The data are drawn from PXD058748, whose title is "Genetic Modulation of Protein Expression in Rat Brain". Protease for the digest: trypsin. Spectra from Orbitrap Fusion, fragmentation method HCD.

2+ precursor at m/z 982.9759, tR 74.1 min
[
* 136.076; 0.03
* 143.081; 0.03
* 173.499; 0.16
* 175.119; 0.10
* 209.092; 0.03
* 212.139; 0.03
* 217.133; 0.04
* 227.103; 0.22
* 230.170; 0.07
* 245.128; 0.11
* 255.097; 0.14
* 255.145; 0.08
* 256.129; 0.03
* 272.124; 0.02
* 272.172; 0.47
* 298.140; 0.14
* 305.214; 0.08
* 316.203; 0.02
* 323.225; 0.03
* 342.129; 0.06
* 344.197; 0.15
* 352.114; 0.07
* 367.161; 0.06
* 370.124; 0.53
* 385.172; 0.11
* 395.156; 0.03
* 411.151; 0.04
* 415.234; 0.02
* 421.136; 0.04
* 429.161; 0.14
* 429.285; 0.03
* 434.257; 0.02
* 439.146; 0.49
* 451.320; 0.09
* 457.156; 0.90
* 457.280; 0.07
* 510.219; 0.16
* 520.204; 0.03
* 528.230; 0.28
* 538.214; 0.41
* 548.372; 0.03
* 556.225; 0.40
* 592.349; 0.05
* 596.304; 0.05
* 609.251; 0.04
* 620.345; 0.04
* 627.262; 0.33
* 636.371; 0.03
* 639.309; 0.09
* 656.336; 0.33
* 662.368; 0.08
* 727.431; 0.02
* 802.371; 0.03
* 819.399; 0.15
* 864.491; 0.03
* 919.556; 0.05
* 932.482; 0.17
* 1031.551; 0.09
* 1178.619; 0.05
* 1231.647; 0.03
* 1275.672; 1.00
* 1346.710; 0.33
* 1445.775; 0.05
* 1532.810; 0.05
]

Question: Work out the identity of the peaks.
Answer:
y1 175.119
y2 272.172
y6 656.336
y7 819.399
y8 932.482
y9 1031.551
y10 1178.619
y11 1275.672
y12 1346.710
y13 1445.775
y14 1532.810
y2-NH3 255.145
y6-NH3 639.309
y7-NH3 802.371
b2-CH4SO 255.097
int. PGT 256.129
int. PFV 344.197
int. PGTE 385.172
int. VAPF 415.234
int. PFVL 457.280
int. PFVLY 620.345
imm(Y) 136.076

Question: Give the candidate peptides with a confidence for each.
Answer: (+42.01)-M(+15.99)ENSVAPFVLYPGTEPR (99%)

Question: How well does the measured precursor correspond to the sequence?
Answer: The computed m/z is 982.9748; the error is therefore +1.2 ppm.

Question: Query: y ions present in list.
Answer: y1, y2, y6, y7, y8, y9, y10, y11, y12, y13 and y14.